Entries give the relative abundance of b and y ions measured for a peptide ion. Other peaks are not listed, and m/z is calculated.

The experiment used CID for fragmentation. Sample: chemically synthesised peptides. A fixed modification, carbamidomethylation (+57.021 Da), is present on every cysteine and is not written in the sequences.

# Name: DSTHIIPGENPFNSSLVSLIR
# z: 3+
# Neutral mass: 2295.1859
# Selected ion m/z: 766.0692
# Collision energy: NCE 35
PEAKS
288.2030 : 51 <y2>
294.1974 : 9 <y5++>
304.1139 : 6 <b3>
334.1741 : 5 <b6++>
382.7005 : 6 <b7++>
394.2554 : 10 <y7++>
401.2871 : 109 <y3>
411.2112 : 15 <b8++>
441.1729 : 17 <b4>
488.3191 : 414 <y4>
532.7540 : 108 <b10++>
554.2569 : 46 <b5>
568.3271 : 31 <y10++>
581.2804 : 147 <b11++>
587.3875 : 534 <y5>
616.8535 : 398 <y11++>
654.8146 : 223 <b12++>
667.3409 : 999 <b6>
673.8750 : 69 <y12++>
700.4716 : 228 <y6>
711.8361 : 288 <b13++>
738.3963 : 173 <y13++>
755.3521 : 235 <b14++>
787.5036 : 224 <y7>
798.8681 : 140 <b15++>
815.4334 : 535 <y15++>
821.4152 : 32 <b8>
855.4101 : 454 <b16++>
874.5356 : 186 <y8>
904.9443 : 582 <b17++>
948.4603 : 181 <b18++>
950.4578 : 109 <b9>
988.5786 : 244 <y9>
1005.0024 : 113 <b19++>
1047.5708 : 21 <y19++>
1061.5444 : 376 <b20++>
1064.5007 : 320 <b10>
1091.0868 : 24 <y20++>
1135.6470 : 34 <y10>
1232.6997 : 58 <y11>
1308.6219 : 28 <b12>
1346.7427 : 8 <y12>

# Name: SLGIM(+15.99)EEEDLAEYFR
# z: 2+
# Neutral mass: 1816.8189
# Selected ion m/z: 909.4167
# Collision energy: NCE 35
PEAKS
258.1448 : 20 <b3>
322.1874 : 213 <y2>
371.2289 : 69 <b4>
457.2243 : 2 <y7++>
485.2507 : 807 <y3>
518.2643 : 59 <b5>
521.7457 : 1 <y8++>
586.2669 : 5 <y9++>
614.2933 : 924 <y4>
647.3069 : 59 <b6>
685.3304 : 999 <y5>
724.3059 : 273 <y11++>
776.3495 : 89 <b7>
780.8480 : 109 <y12++>
798.4145 : 499 <y6>
809.3587 : 245 <y13++>
865.9008 : 67 <y14++>
913.4414 : 115 <y7>
1020.4190 : 202 <b9>
1042.4840 : 699 <y8>
1133.5031 : 259 <b10>
1171.5266 : 606 <y9>
1204.5402 : 206 <b11>
1300.5692 : 847 <y10>
1333.5828 : 283 <b12>
1447.6046 : 967 <y11>
1496.6461 : 142 <b13>
1560.6886 : 16 <y12>
1617.7101 : 113 <y13>
1643.7145 : 89 <b14>

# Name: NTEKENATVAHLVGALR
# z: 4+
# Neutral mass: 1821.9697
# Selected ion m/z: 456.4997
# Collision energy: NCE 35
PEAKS
175.1190 : 8 <y1>
180.1237 : 1 <y3++>
208.6344 : 1 <y4++>
216.0979 : 80 <b2>
237.1214 : 1 <b4++>
255.8292 : 3 <y7+++>
258.1686 : 12 <y5++>
279.5082 : 2 <y8+++>
288.2030 : 5 <y2>
301.6426 : 4 <b5++>
312.5310 : 14 <y9+++>
314.7107 : 47 <y6++>
345.1405 : 9 <b3>
346.2136 : 82 <y10+++>
358.6641 : 11 <b6++>
359.2401 : 21 <y3>
369.8926 : 18 <y11+++>
383.2401 : 52 <y7++>
399.1949 : 15 <b11+++>
407.9069 : 19 <y12+++>
416.2616 : 240 <y4>
418.7587 : 203 <y8++>
444.7065 : 48 <b8++>
468.2929 : 311 <y9++>
469.9124 : 8 <b13+++>
473.2354 : 2 <b4>
488.9196 : 4 <b14+++>
493.6194 : 102 <y14+++>
494.2407 : 102 <b9++>
515.3300 : 208 <y5>
518.8167 : 337 <y10++>
529.7593 : 6 <b10++>
536.6337 : 999 <y15+++>
550.2933 : 4 <b16+++>
554.3353 : 93 <y11++>
570.3162 : 238 <y16+++>
598.2888 : 18 <b11++>
602.2780 : 13 <b5>
611.3568 : 27 <y12++>
628.4141 : 59 <y6>
654.8307 : 9 <b12++>
675.8781 : 24 <y13++>
704.3650 : 1 <b13++>
716.3210 : 9 <b6>
732.8757 : 1 <b14++>
739.9255 : 2 <y14++>
765.4730 : 7 <y7>
768.3943 : 1 <b15++>
787.3581 : 14 <b7>
804.4468 : 1 <y15++>
836.5101 : 4 <y8>
888.4058 : 2 <b8>
935.5785 : 1 <y9>
987.4742 : 1 <b9>
1058.5112 : 1 <b10>
1350.7488 : 1 <y13>

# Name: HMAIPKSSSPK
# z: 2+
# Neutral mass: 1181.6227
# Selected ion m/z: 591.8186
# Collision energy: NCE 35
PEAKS
244.1656 : 68 <y2>
253.1345 : 3 <y5++>
269.1067 : 430 <b2>
317.1819 : 2 <y6++>
331.1976 : 11 <y3>
339.6914 : 8 <b6++>
340.1438 : 164 <b3>
365.7083 : 9 <y7++>
383.2074 : 3 <b7++>
418.2296 : 11 <y4>
422.2504 : 14 <y8++>
453.2278 : 401 <b4>
457.7689 : 8 <y9++>
470.2395 : 9 <b9++>
505.2617 : 53 <y5>
518.7659 : 41 <b10++>
523.2892 : 263 <y10++>
550.2806 : 22 <b5>
633.3566 : 11 <y6>
678.3755 : 14 <b6>
730.4094 : 803 <y7>
765.4076 : 8 <b7>
843.4935 : 247 <y8>
852.4396 : 16 <b8>
914.5306 : 999 <y9>
939.4717 : 104 <b9>
1036.5244 : 4 <b10>
1045.5710 : 243 <y10>

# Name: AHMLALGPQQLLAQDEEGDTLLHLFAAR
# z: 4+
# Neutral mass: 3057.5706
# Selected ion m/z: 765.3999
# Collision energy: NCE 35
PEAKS
227.1176 : 5 <b4++>
246.1561 : 6 <y2>
289.1765 : 5 <y5++>
314.1957 : 20 <y8+++>
317.1932 : 17 <y3>
340.1438 : 34 <b3>
347.6889 : 36 <b7++>
357.7059 : 29 <y6++>
386.2206 : 5 <y10+++>
396.2153 : 26 <b8++>
414.2480 : 12 <y7++>
453.2278 : 46 <b4>
460.2446 : 38 <b9++>
464.2616 : 55 <y4>
470.7900 : 32 <y8++>
491.2562 : 94 <y13+++>
521.3138 : 56 <y9++>
524.2650 : 414 <b5>
524.2739 : 414 <b10++>
529.5985 : 27 <y14+++>
572.2847 : 157 <y15+++>
577.3456 : 53 <y5>
578.8273 : 83 <y10++>
580.8159 : 945 <b11++>
595.9637 : 80 <y16+++>
607.3380 : 196 <y11++>
633.6584 : 237 <y17+++>
637.3490 : 999 <b6>
637.3579 : 999 <b12++>
671.3531 : 50 <y18+++>
671.8593 : 288 <y12++>
672.8765 : 325 <b13++>
694.3705 : 236 <b7>
714.4045 : 230 <y6>
736.3806 : 601 <y13++>
736.9058 : 601 <b14++>
756.7255 : 194 <y20+++>
791.4233 : 31 <b8>
793.8941 : 823 <y14++>
794.4193 : 823 <b15++>
808.0836 : 336 <y22+++>
827.4886 : 40 <y7>
858.9406 : 430 <b16++>
865.7794 : 46 <b24+++>
914.8022 : 21 <b25+++>
919.4818 : 132 <b9>
923.4618 : 119 <b17++>
938.4812 : 55 <b26+++>
940.5727 : 67 <y8>
951.9725 : 31 <b18++>
962.1602 : 47 <b27+++>
996.5184 : 14 <y27+++>
1009.4860 : 41 <b19++>
1041.6204 : 47 <y9>
1047.5404 : 141 <b10>
1060.0099 : 20 <b20++>
1070.5553 : 178 <y19++>
1134.5846 : 31 <y20++>
1156.6473 : 16 <y10>
1160.6245 : 136 <b11>
1183.1110 : 9 <y21++>
1241.6234 : 4 <b23++>
1273.7085 : 47 <b12>
1303.6823 : 3 <y24++>
1342.7114 : 11 <y12>
1344.7456 : 24 <b13>
1407.2181 : 3 <b26++>
1442.7367 : 2 <b27++>
1898.9607 : 4 <y17>

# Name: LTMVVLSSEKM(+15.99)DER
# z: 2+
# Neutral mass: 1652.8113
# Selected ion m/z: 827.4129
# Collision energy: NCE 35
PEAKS
304.1616 : 608 <y2>
346.1795 : 39 <b3>
419.1885 : 37 <y3>
445.2479 : 158 <b4>
499.2164 : 58 <y8++>
544.3163 : 166 <b5>
555.7584 : 43 <y9++>
566.2239 : 93 <y4>
605.2926 : 144 <y10++>
618.3223 : 57 <b11++>
654.8268 : 136 <y11++>
657.4004 : 131 <b6>
694.3188 : 231 <y5>
720.3471 : 342 <y12++>
740.3571 : 39 <b13++>
744.4324 : 88 <b7>
770.8709 : 103 <y13++>
823.3615 : 8 <y6>
831.4645 : 13 <b8>
910.3935 : 317 <y7>
960.5070 : 37 <b9>
997.4255 : 831 <y8>
1088.6021 : 38 <b10>
1110.5095 : 589 <y9>
1209.5780 : 393 <y10>
1235.6375 : 24 <b11>
1308.6464 : 54 <y11>
1350.6643 : 999 <b12>
1439.6869 : 24 <y12>
1479.7069 : 105 <b13>

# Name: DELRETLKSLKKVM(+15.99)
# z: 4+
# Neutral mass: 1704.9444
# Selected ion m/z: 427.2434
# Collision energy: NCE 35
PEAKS
166.0532 : 3 <y1>
174.4420 : 1 <y4+++>
197.1120 : 1 <y3++>
212.1367 : 1 <y5+++>
241.1474 : 1 <y6+++>
245.0768 : 59 <b2>
257.6346 : 7 <b4++>
261.1594 : 3 <y4++>
265.1216 : 3 <y2>
283.8457 : 2 <y7+++>
317.7014 : 4 <y5++>
321.5404 : 3 <y8+++>
322.1559 : 3 <b5++>
329.1819 : 5 <b8+++>
358.1609 : 4 <b3>
358.1926 : 4 <b9+++>
361.2175 : 18 <y6++>
372.6798 : 4 <b6++>
393.2166 : 18 <y3>
395.8873 : 21 <b10+++>
429.2218 : 2 <b7++>
450.2709 : 88 <y11+++>
487.9656 : 999 <y12+++>
514.2620 : 29 <b4>
514.3068 : 29 <b13+++>
521.3116 : 14 <y4>
530.9797 : 76 <y13+++>
532.3308 : 20 <y9++>
536.7853 : 4 <b9++>
593.3273 : 4 <b10++>
596.8521 : 12 <y10++>
634.3956 : 5 <y5>
643.3046 : 12 <b5>
657.3748 : 3 <b11++>
721.4223 : 13 <b12++>
721.4277 : 13 <y6>
731.4447 : 1 <y12++>
744.3522 : 2 <b6>
795.9660 : 1 <y13++>
849.5226 : 1 <y7>
857.4363 : 2 <b7>
962.6067 : 1 <y8>
985.5313 : 1 <b8>

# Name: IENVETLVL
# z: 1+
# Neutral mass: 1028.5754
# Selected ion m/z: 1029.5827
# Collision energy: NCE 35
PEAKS
344.2544 : 3 <y3>
357.1768 : 7 <b3>
445.3021 : 2 <y4>
456.2453 : 10 <b4>
574.3447 : 10 <y5>
585.2878 : 35 <b5>
673.4131 : 3 <y6>
686.3356 : 71 <b6>
787.4560 : 6 <y7>
799.4196 : 500 <b7>
898.4880 : 999 <b8>
916.4986 : 16 <y8>

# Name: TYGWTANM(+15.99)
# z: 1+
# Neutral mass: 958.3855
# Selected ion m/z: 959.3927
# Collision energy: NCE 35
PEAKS
280.0962 : 159 <y2>
322.1397 : 13 <b3>
351.1333 : 180 <y3>
452.1810 : 685 <y4>
508.2191 : 233 <b4>
609.2667 : 268 <b5>
638.2603 : 211 <y5>
680.3038 : 446 <b6>
695.2817 : 999 <y6>
794.3468 : 895 <b7>
858.3451 : 63 <y7>

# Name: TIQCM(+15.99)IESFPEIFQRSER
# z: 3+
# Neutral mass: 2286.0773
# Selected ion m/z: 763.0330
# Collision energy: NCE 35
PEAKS
215.1390 : 3 <b2>
274.1510 : 2 <y4++>
304.1616 : 2 <y2>
338.1803 : 4 <y5++>
343.1976 : 36 <b3>
391.1936 : 8 <y3>
411.7145 : 19 <y6++>
468.2565 : 27 <y7++>
503.2282 : 28 <b4>
547.2947 : 11 <y4>
581.3042 : 161 <y9++>
650.2637 : 45 <b5>
654.8384 : 96 <y10++>
675.3533 : 10 <y5>
698.3544 : 295 <y11++>
762.8757 : 1 <y12++>
763.3477 : 3 <b6>
819.4177 : 225 <y13++>
822.4217 : 6 <y6>
892.3903 : 29 <b7>
892.9354 : 236 <y14++>
935.5057 : 14 <y7>
972.9507 : 799 <y15++>
979.4223 : 11 <b8>
992.4688 : 7 <b16++>
1036.9801 : 999 <y16++>
1056.9901 : 8 <b17++>
1064.5483 : 4 <y8>
1093.5221 : 3 <y17++>
1126.4907 : 13 <b9>
1161.6011 : 4 <y9>
1223.5435 : 4 <b10>
1308.6696 : 2 <y10>
1352.5861 : 4 <b11>
1395.7015 : 2 <y11>
1465.6702 : 1 <b12>

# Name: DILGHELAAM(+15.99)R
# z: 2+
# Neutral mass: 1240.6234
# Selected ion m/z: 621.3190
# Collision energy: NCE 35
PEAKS
175.1190 : 8 <y1>
229.1183 : 139 <b2>
289.1600 : 7 <y5++>
322.1544 : 41 <y2>
333.1663 : 2 <b6++>
342.2024 : 52 <b3>
393.1915 : 146 <y3>
399.2238 : 35 <b4>
422.2107 : 430 <y7++>
425.2269 : 4 <b8++>
450.7214 : 442 <y8++>
464.2286 : 263 <y4>
507.2635 : 999 <y9++>
534.2631 : 16 <b10++>
536.2827 : 255 <b5>
563.8055 : 442 <y10++>
577.3126 : 454 <y5>
665.3253 : 304 <b6>
706.3552 : 533 <y6>
778.4094 : 230 <b7>
843.4141 : 200 <y7>
849.4465 : 143 <b8>
900.4356 : 485 <y8>
920.4836 : 76 <b9>
1013.5197 : 135 <y9>
1067.5190 : 47 <b10>